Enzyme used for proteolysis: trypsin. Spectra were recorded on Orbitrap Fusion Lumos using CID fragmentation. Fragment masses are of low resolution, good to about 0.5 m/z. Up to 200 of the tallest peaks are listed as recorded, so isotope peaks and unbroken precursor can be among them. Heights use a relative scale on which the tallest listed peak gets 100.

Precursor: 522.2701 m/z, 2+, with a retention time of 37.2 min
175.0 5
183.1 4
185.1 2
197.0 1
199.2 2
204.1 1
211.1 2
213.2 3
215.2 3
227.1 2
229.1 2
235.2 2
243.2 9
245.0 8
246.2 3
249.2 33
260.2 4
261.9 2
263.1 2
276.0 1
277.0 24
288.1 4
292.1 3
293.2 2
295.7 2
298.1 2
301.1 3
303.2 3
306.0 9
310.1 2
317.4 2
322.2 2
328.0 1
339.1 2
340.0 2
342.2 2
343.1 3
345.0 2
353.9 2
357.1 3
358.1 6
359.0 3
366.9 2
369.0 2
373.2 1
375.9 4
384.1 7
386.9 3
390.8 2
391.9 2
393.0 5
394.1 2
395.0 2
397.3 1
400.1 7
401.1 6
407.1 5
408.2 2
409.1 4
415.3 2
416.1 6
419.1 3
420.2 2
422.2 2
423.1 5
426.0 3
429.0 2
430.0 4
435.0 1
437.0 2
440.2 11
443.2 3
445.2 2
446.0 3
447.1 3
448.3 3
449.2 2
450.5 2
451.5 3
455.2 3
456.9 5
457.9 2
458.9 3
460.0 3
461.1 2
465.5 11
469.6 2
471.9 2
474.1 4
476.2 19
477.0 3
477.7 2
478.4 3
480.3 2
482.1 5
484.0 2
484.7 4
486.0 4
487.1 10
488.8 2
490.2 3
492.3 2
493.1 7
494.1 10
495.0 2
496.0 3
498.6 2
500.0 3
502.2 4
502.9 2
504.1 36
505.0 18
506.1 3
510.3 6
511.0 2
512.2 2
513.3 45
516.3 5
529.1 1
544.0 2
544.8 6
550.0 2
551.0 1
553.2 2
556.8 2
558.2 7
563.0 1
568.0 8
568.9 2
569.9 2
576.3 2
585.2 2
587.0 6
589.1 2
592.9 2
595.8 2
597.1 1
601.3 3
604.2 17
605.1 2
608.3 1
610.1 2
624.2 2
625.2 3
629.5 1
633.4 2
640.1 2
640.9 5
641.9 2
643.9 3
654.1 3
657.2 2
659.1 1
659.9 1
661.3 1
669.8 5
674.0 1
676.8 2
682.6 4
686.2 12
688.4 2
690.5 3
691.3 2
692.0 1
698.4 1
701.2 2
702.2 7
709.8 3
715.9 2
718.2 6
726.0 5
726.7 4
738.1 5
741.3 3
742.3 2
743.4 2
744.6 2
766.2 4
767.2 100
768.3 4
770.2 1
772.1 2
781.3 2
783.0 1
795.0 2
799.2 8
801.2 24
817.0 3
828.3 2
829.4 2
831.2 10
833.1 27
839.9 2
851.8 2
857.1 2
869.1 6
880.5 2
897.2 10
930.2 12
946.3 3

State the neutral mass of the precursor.
The expression (m/z − 1.00728) × 2 evaluates to 1042.526 Da.

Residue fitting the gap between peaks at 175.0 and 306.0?
Between the peaks lies a gap of 131.0, matching methionine (M), for which the residue mass is 131.0.

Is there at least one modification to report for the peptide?
No, there is none to report.

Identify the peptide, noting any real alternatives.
{"IYYQGLMR": "99%"}

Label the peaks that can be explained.
ion	m/z
y1	175.0
a2	249.2
b2	277.0
y2	306.0
y3	419.1
b3	440.2
y7 2+	465.5
y4	476.2
y4 M+1	477.0
precursor-H2O 2+	513.3
y5	604.2
y5 M+1	605.1
b5	625.2
y6	767.2
y6 M+1	768.3
y7	930.2

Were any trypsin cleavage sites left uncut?
No missed cleavages.

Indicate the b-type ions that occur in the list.
b2, b3 and b5.

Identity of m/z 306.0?
m/z 306.0 is due to y2, that is, the last 2 residues (MR), charge 1+.